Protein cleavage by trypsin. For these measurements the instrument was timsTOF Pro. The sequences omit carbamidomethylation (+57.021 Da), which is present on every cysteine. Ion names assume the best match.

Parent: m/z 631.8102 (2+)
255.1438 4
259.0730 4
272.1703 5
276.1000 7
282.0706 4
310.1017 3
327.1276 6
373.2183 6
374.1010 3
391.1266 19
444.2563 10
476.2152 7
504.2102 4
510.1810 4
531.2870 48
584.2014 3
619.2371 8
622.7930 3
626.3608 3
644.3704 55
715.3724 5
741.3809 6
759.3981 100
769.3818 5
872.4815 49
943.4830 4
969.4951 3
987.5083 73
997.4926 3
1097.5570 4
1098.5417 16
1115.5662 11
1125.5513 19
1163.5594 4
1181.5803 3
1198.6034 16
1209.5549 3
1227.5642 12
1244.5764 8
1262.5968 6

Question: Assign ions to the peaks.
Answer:
y2-17: 255.1438
b2-17: 259.0730
y2: 272.1703
b2: 276.1000
b3-64: 327.1276
y3: 373.2183
b3-17: 374.1010
b3: 391.1266
y4: 444.2563
a4: 476.2152
b4: 504.2102
y5: 531.2870
b5: 619.2371
precursor-18^2: 622.7930
y6-18: 626.3608
y6: 644.3704
y7-18: 741.3809
y7: 759.3981
y8: 872.4815
y9-18: 969.4951
y9: 987.5083
y10-18: 1097.5570
y10-17: 1098.5417
y10: 1115.5662
precursor: 1262.5968

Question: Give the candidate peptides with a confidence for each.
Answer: M[+15.9949]QDIDLSATPR (very strong, 99%)

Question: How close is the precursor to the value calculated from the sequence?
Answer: Error +6.8 ppm vs. calculated m/z 631.8059.

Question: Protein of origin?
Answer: Hemopexin (hpxb, A0A1S3MVQ2, Salmo salar), residues 369 to 379 (shared; other genes: 1).

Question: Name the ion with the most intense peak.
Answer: m/z 759.3981 is labelled y7, which refers to the last 7 residues (DLSATPR), charge 1+.

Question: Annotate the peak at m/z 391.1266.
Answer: m/z: 391.1266 | Ion: b3 | Description: the first 3 residues (MQD), charge 1+